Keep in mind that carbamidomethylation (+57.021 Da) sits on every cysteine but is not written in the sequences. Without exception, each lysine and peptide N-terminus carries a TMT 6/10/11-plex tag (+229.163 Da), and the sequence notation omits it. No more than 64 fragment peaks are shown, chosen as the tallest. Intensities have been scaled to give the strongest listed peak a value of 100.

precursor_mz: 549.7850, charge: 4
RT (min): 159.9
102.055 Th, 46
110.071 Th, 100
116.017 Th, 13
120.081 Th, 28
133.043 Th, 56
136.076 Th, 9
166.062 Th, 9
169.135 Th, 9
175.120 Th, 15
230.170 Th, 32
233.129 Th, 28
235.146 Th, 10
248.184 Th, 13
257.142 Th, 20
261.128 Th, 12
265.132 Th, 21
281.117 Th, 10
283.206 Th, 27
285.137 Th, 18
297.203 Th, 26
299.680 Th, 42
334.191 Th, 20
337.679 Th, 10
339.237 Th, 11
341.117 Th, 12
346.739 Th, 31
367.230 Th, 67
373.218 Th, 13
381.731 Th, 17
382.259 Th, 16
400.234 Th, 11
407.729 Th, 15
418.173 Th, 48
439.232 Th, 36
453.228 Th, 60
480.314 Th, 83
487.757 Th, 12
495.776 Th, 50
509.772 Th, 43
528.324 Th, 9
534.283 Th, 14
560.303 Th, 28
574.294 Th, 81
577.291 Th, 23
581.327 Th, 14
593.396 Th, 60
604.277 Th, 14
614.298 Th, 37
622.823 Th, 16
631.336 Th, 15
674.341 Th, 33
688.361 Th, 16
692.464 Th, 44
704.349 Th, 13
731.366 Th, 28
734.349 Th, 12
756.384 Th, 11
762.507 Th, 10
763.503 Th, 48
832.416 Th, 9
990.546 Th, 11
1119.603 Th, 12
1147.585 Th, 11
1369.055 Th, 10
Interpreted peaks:
281.117  y2 +FD
418.173  y3 +H
614.298  y5 +PV
367.230  b1 +H
480.314  b2 +I
593.396  b3 +I
297.203  b3++
692.464  b4 +V
346.739  b4++
763.503  b5 +A
382.259  b5++
688.361  b16+++
339.237  a1
334.191  int PVH
102.055  imm E
110.071  imm H
120.081  imm F
133.043  imm C(cam)
136.076  imm Y
230.170  whole tag
Assignment: HIIVACEGNPYVPVHFD (99%)
Mods: only the fixed ones | Calculated monoisotopic mass: 2195.1037 Da | Mass error: +3.3 ppm | Bonds covered: 9 of 16 | Peptide ends: one end was not made by the enzyme | Residues whose order the peaks leave open: C6-V12, P13-V14

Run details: Sample source (organism): Mus musculus. Sample conditions: strain: C3H/10T1/2; material: cell lysate; extract: 4xS1m aptamer RNA pulldown, RNase A eluate. The protease here was trypsin. Instrument: LTQ Orbitrap Elite (fragmentation by HCD).